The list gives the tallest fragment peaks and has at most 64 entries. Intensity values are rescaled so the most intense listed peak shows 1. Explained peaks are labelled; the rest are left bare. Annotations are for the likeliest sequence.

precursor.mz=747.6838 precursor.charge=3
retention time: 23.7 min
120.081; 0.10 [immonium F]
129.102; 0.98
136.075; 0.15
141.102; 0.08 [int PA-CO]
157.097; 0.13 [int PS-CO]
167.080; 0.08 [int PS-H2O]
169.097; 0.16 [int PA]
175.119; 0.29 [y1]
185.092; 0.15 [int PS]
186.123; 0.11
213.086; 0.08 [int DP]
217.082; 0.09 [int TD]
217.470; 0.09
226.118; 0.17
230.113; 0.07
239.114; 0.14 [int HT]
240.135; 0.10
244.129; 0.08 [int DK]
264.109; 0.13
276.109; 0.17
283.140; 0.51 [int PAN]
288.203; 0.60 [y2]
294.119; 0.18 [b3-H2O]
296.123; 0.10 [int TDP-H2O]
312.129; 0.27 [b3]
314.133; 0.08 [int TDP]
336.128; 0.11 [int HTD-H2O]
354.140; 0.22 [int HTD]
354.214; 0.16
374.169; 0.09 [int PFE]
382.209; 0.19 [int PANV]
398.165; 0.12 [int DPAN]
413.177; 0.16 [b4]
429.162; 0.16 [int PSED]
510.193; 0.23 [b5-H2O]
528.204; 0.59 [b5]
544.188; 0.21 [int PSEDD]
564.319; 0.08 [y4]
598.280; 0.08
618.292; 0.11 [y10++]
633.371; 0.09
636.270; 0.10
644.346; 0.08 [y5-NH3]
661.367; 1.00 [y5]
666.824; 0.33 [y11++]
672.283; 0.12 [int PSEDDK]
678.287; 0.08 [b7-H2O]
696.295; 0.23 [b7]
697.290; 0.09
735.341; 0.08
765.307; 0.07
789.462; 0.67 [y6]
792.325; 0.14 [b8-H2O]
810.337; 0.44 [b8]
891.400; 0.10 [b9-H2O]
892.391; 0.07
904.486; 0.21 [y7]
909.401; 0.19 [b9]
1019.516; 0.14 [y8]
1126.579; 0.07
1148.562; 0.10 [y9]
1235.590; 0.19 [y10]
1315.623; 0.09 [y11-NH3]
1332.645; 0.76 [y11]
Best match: SSHTDPANVPSEDDKPFEIR, 99%
Chemical formula: C95H145N27O36 | Cleavages seen: 15 of 19 | Precursor neutral mass: 2240.030 Da | Termini: one end was not made by the enzyme

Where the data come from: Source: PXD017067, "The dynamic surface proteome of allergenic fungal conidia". Recorded for this sample: organism: Alternaria alternata; material: resting conidia. Protein digestion was performed with trypsin. The data come from Q Exactive.